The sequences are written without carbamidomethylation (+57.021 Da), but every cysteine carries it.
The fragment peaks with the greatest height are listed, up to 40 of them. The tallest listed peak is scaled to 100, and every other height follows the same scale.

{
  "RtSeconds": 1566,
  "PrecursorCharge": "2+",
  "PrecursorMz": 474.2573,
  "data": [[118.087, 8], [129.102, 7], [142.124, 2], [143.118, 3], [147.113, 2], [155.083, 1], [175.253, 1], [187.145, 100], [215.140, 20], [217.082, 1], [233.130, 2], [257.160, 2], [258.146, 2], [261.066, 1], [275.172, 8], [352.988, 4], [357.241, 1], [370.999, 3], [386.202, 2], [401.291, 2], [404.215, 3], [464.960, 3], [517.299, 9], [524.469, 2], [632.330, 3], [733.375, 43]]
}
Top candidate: TLTDIEQK
Estimated probability: 99%
Could also be: -
PTMs: none
Monoisotopic mass: 946.4971 Da
Cleavages seen: 6 of 7
Taxon: Homo sapiens
Measured neutral mass: 946.500 Da
Stretches of unproven order: T1-L2
Marked peaks:
187.145: a2
733.375: y6
215.140: b2
517.299: y4
275.172: y2
129.102: y1-18
632.330: y5
404.215: y3
257.160: y2-18
258.146: y2-17
147.113: y1
386.202: y3-18
217.082: int(TD)

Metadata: Organism of origin: Homo sapiens. Protease used: trypsin. Fragmentation type: HCD.